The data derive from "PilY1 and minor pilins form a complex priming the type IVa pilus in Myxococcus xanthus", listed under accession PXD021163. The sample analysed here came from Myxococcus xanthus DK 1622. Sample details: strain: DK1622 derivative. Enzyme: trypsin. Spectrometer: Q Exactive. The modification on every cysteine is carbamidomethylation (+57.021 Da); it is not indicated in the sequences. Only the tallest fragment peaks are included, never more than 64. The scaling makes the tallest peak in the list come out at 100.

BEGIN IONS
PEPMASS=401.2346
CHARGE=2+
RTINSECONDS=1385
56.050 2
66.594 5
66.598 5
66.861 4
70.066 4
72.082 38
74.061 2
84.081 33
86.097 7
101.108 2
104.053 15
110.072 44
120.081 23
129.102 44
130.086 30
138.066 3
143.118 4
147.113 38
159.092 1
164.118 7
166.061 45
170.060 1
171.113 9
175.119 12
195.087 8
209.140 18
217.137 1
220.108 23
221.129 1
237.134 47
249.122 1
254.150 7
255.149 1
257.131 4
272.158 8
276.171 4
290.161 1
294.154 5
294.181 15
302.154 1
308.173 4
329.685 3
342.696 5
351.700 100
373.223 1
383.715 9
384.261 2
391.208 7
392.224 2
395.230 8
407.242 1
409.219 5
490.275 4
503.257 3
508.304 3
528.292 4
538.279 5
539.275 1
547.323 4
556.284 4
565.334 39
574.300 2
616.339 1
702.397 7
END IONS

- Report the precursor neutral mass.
  Computed: 800.455 Da. Method: (m/z − 1.00728) × 2.

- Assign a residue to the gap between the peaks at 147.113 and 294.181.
  Observed difference: 147.068. Matching residue: phenylalanine (F). Residue mass: 147.068.

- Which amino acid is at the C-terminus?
  Lysine (K)

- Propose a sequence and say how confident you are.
  1. VHGLTFK (very strong, 99%)

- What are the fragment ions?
  72.082 is immonium V; 74.061 is immonium T; 84.081 is immonium K-NH3; 86.097 is immonium L/I; 101.108 is immonium K; 110.072 is immonium H; 120.081 is immonium F; 129.102 is y1-H2O; 130.086 is y1-NH3; 143.118 is internal GL-CO; 147.113 is y1; 171.113 is internal GL; 195.087 is internal HG; 209.140 is a2; 221.129 is internal TF-CO; 237.134 is b2; 249.122 is internal TF; 276.171 is y2-H2O; 294.154 is b3; 294.181 is y2; 308.173 is internal HGL; 342.696 is y6-H2O++; 351.700 is y6++; 392.224 is parent-H2O++; 395.230 is y3; 407.242 is b4; 409.219 is internal HGLT; 490.275 is b5-H2O; 547.323 is y5-H2O; 565.334 is y5; 702.397 is y6

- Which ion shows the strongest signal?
  m/z 351.700: y6++, the last 6 residues (HGLTFK), charge 2+.